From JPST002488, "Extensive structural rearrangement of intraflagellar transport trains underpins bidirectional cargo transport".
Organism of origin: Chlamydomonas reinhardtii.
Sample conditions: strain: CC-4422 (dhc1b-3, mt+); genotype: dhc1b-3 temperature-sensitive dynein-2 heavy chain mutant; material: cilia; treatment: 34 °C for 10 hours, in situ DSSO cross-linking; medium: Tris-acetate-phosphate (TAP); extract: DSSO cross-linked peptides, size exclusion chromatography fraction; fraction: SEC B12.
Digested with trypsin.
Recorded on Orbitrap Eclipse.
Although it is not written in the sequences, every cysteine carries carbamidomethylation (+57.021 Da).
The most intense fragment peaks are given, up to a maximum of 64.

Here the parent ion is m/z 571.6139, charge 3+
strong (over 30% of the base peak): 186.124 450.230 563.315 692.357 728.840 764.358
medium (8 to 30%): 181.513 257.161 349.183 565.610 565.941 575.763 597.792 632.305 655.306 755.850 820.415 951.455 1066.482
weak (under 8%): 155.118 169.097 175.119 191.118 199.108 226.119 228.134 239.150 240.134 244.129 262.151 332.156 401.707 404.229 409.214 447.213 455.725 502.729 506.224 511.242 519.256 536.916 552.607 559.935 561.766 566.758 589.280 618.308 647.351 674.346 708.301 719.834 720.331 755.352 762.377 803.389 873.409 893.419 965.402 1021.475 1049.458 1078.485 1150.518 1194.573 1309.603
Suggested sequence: GKAFDKDMQELTSSR, probability 99%
Bond coverage: 14 of 14
Residues whose order the peaks leave open: none
Annotated peaks:
175.119 → y1
262.151 → y2
349.183 → y3
450.230 → y4
563.315 → y5
692.357 → y6
820.415 → y7
951.455 → y8
1066.482 → y9
1194.573 → y10
597.792 → y10++
1309.603 → y11
655.306 → y11++
728.840 → y12++
764.358 → y13++
552.607 → y14+++
186.124 → b2
257.161 → b3
404.229 → b4
519.256 → b5
647.351 → b6
762.377 → b7
893.419 → b8
447.213 → b8++
1021.475 → b9
511.242 → b9++
1150.518 → b10
575.763 → b10++
632.305 → b11++
332.156 → y3-NH3
674.346 → y6-H2O
803.389 → y7-NH3
401.707 → y7-H2O++
1049.458 → y9-NH3
589.280 → y10-NH3++
719.834 → y12-H2O++
720.331 → y12-NH3++
755.352 → y13-H2O++
755.850 → y13-NH3++
169.097 → b2-NH3
239.150 → b3-H2O
240.134 → b3-NH3
502.729 → b9-NH3++
566.758 → b10-H2O++
565.610 → prec-H2O+++
565.941 → prec-NH3+++
244.129 → int. DK
506.224 → int. FDKD